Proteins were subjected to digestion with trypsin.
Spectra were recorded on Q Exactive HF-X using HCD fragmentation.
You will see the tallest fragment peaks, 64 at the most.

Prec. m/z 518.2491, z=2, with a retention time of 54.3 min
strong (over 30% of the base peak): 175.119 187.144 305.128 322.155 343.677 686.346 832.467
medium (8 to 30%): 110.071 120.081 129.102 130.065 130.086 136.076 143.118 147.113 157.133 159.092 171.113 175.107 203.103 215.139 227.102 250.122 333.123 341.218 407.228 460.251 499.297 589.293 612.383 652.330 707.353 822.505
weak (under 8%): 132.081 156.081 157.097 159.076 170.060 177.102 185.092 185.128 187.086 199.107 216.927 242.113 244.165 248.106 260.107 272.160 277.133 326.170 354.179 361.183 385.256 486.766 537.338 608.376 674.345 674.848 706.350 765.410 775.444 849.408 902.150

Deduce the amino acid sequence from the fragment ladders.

The neutral mass calculated from the precursor m/z 518.2491 and charge 2+ is 1034.484 Da.

y ions in order from the C-terminus, measured from water plus a proton (19.018):
y1 175.119: +156.101 = R
y ion 361.183: +186.064 = a gap that could be W, or A + D, or E + G
y ion 460.251: +99.068 = V
y ion 589.293: +129.042 = E
y ion 686.346: +97.053 = P
y ion 849.408: +163.062 = Y
Difference between MH+ and the last y ion: 186.08 = W

Together the steps give WYPEV<186.064>R, with each open stretch written as its mass.

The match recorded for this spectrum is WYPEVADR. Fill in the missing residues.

Gap 186.064 -> AD (186.064)
Total: 1034.482 Da calculated, 1034.484 Da from the precursor.

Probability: 99%
Identified fragments: y6 = 686.346, a2 = 322.155, y6²⁺ = 343.677, y1 = 175.119, y4 = 460.251, immonium Y = 136.076, y5 = 589.293, immonium W = 159.092, y3 = 361.183, y7 = 849.408, int(PEV) = 326.170